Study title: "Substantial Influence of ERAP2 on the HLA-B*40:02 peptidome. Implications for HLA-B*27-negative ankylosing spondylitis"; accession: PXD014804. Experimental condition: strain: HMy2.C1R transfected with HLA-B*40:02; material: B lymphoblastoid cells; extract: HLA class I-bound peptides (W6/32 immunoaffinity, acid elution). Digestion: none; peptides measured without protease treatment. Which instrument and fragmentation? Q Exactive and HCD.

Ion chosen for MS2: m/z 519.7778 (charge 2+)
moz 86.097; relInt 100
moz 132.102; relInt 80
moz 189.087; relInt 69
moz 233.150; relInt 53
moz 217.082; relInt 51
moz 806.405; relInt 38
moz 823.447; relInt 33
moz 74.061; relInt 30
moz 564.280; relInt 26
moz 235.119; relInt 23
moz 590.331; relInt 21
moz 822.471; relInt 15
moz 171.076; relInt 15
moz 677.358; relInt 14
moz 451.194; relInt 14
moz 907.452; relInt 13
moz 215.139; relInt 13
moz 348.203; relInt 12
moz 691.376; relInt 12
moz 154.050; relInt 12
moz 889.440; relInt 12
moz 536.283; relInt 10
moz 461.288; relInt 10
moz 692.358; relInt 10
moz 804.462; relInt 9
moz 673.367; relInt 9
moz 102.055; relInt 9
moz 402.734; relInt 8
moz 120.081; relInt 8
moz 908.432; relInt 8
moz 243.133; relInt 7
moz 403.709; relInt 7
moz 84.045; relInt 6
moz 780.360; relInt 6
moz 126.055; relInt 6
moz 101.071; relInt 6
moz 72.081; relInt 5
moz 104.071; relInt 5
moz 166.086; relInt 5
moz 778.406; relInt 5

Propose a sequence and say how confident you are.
{"SEPHILETL": "near certain, 99%"}

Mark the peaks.
74.06 → imm(T)
84.05 → imm(E-H2O)
86.10 → imm(L/I)
102.06 → imm(E)
132.10 → y1
189.09 → a2
215.14 → y2-H2O
217.08 → b2
233.15 → y2
235.12 → internal-PH
243.13 → internal-LE
348.20 → internal-PHI
402.73 → y7-H2O²⁺
403.71 → b7²⁺
451.19 → b4
461.29 → internal-PHIL
536.28 → a5
564.28 → b5
590.33 → internal-PHILE
677.36 → b6
691.38 → internal-PHILET
778.41 → a7
804.46 → y7-H2O
806.41 → b7
822.47 → y7
889.44 → b8-H2O
907.45 → b8

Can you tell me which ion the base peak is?
m/z 86.097 is assigned as imm(L/I), that is, the immonium ion of leucine or isoleucine.